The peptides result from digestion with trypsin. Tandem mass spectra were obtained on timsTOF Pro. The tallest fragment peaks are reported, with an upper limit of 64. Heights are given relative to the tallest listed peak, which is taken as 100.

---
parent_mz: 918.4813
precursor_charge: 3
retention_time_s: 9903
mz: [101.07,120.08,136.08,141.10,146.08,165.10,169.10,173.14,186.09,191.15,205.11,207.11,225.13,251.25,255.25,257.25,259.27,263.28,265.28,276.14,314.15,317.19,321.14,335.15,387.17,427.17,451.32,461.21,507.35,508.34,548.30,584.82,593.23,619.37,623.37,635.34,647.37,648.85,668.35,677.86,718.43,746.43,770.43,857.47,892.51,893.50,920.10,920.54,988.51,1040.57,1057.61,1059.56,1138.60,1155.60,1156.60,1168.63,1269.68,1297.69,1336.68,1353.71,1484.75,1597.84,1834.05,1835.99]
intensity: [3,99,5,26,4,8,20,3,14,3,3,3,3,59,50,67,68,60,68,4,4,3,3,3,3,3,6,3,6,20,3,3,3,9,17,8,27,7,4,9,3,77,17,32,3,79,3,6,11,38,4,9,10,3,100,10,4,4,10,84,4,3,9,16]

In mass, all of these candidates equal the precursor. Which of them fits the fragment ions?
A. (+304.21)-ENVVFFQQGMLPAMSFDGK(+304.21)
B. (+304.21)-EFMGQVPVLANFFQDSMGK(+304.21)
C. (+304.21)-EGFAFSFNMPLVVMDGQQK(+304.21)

A, namely (+304.21)-ENVVFFQQGMLPAMSFDGK(+304.21).

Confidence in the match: 0.99
Explained peaks:
1156.60	y8
120.08	F immonium
1353.71	b9
893.50	b5
746.43	b4
1040.57	b6
857.47	y5
647.37	b3
169.10	internal PA
508.34	y2
770.43	y4
623.37	y3
186.09	internal QG
988.51	y6
1168.63	b7
1336.68	b9-NH3
619.37	a3
1059.56	y7
635.34	y9++
451.32	y1
1269.68	y9
1484.75	b10
387.17	internal PAMS
548.30	b2
1597.84	b11
461.21	internal FQQG
101.07	Q immonium